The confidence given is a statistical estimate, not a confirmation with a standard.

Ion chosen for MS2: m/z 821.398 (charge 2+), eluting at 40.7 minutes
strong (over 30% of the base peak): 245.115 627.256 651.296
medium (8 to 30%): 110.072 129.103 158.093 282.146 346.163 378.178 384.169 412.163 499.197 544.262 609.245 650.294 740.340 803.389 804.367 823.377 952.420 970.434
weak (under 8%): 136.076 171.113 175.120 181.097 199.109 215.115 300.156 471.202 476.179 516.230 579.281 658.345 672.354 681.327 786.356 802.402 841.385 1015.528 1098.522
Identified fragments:
110.07  H immonium
136.08  Y immonium
171.11  int PT-CO
181.10  int PT-H2O
199.11  int PT
245.12  y2
282.15  int PTT-H2O
300.16  int PTT
346.16  y3
384.17  a3
412.16  b3
471.20  a4
499.20  b4
544.26  y5
609.25  b5-H2O
627.26  b5
672.35  y6
740.34  b6
823.38  b7-H2O
841.39  b7
952.42  b8-H2O
970.43  b8
1015.53  y9
1098.52  b9
Possible peptides:
1) [-17.0265]-QYHSQLTEKPTTPE (90%)
Modified residues: cyclisation to pyroglutamate on the N-terminus | Calculated monoisotopic mass: 1640.7682 Da | Intensity explained: 68% | Backbone bonds with an ion: 9 of 13 | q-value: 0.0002

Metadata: The digestion used trypsin. Fragmentation was carried out by HCD, with Q Exactive HF as the instrument.